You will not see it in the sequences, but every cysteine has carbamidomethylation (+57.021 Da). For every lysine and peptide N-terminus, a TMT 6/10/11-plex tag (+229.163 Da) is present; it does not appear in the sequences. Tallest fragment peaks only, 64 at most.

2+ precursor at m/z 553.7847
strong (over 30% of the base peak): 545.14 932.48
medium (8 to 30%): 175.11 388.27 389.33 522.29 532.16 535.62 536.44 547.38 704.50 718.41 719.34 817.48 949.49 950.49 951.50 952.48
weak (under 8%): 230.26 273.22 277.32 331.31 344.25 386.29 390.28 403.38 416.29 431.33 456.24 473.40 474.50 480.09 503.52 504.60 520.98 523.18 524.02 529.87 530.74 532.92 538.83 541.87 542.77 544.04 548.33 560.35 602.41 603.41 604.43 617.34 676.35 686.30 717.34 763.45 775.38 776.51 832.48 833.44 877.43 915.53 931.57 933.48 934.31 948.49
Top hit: NSEGSLDR
ID confidence: secure
Also possible: none in contention
Modifications: only the fixed ones
Formula: C41[13C]4H76N13[15N]O18
Calculated monoisotopic mass: 1105.5567 Da
Precursor error: -1.6 ppm
Intensity explained: 49%
Bonds covered: 7 of 7
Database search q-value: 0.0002
Source protein: Ubiquitin carboxyl-terminal hydrolase 11 (USP11, P51784)
Protein positions: 246-253
Order not shown by the fragments: none
Peak annotations: 175.11: y1, 273.22: y2-NH3, 344.25: b1, 386.29: y3-NH3, 431.33: b2, 545.14: prec-H2O++, 547.38: y5, 548.33: y5 isotope, 560.35: b3, 617.34: b4, 676.35: y6, 686.30: b5-H2O, 704.50: b5, 763.45: y7, 817.48: b6, 915.53: b7-NH3, 932.48: b7, 933.48: b7 isotope

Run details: Sample from Homo sapiens. The peptides result from digestion with trypsin. MS instrument: Orbitrap Fusion Lumos | fragmentation: CID. Low-resolution MS/MS; allow 0.5 m/z on fragment masses.